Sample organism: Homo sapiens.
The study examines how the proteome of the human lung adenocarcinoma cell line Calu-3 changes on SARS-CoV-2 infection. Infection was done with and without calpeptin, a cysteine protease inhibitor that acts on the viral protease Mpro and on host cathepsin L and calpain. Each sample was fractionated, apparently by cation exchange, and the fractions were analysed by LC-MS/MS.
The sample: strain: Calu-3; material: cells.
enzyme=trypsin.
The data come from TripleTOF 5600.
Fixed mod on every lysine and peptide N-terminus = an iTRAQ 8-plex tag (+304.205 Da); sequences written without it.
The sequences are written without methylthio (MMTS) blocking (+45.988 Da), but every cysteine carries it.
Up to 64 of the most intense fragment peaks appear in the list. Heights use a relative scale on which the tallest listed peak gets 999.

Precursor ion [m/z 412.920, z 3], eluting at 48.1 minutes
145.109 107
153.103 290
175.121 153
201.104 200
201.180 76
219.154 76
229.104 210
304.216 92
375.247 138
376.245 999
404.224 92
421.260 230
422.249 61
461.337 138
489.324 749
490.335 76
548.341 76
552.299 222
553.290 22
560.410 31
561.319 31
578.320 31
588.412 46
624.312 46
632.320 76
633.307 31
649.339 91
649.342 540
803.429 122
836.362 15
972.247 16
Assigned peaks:
175.121 y1
229.104 int PM
376.245 b1
404.224 y3-NH3
421.260 y3
461.337 a2
489.324 b2
552.299 y4
560.410 a3
588.412 b3
632.320 y5-NH3
649.342 y5
Hits:
1. ALVPMFVR [almost certain, 99%]
Molecular formula: C51[13C]7H97N14[15N]O12S
Bonds covered: 6 of 7
From protein: NADPH--cytochrome P450 reductase (POR, P16435)
Location: 507-514
Organism: Homo sapiens
Neutral mass: 1235.738 Da